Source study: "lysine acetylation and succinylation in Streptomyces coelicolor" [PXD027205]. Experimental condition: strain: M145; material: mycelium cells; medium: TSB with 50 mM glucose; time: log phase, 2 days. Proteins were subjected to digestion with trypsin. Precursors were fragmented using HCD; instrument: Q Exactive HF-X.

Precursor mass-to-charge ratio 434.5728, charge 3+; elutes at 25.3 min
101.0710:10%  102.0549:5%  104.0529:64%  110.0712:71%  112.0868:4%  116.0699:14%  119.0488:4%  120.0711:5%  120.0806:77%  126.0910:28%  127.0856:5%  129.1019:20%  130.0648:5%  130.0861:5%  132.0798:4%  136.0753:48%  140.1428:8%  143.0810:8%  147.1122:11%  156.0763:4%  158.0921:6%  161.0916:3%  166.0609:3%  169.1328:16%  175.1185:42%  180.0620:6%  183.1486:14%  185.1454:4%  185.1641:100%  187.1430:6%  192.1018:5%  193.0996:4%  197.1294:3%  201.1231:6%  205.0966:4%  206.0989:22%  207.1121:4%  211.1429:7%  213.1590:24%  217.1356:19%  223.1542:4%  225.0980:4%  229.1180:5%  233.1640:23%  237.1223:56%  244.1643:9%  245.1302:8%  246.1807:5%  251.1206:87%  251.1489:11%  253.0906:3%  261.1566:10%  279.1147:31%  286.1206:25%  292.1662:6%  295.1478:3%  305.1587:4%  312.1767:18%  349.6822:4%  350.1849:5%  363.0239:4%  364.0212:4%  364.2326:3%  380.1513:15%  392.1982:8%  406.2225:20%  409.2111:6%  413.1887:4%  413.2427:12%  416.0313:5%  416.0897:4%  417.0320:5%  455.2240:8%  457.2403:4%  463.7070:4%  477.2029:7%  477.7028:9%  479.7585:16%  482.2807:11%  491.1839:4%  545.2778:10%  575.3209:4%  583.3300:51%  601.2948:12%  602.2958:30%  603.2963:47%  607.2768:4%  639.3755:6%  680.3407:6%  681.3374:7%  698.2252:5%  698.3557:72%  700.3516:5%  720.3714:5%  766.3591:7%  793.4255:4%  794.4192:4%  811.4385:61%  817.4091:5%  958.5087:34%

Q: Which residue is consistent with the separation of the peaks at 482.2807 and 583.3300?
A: Delta = 101.0493; match: threonine (T) (residue mass 101.0477).

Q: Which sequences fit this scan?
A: VIMFLDTK[+42.0106]HR 99%

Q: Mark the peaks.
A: 185.1641 (a2) | 251.1206 (int(MF-CO)) | 120.0806 (imm. F) | 698.3557 (y5) | 110.0712 (imm. H) | 104.0529 (imm. M) | 811.4385 (y6) | 583.3300 (y4) | 175.1185 (y1) | 958.5087 (y7) | 279.1147 (int(MF)) | 126.0910 (imm. K(ac)-NH3) | 213.1590 (b2) | 233.1640 (int(FL-CO)) | 406.2225 (y6 2+) | 217.1356 (int(IM-CO)) | 312.1767 (y2) | 479.7585 (y7 2+) | 482.2807 (y3) | 261.1566 (int(FL)) | 545.2778 (y8 2+) | 245.1302 (int(IM)) | 392.1982 (int(IMF)) | 680.3407 (y5-H2O) | 292.1662 (y4 2+) | 158.0921 (y1-NH3) | 201.1231 (int(LD-CO)) | 229.1180 (int(LD)) | 793.4255 (y6-H2O) | 112.0868 (imm. R-NH3) | 794.4192 (y6-NH3) | 349.6822 (y5 2+) | 295.1478 (y2-NH3)

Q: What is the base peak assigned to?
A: Peak m/z 185.1641 -> a2: the first 2 residues (VI), charge 1+, minus CO.

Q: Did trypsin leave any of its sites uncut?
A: No missed sites.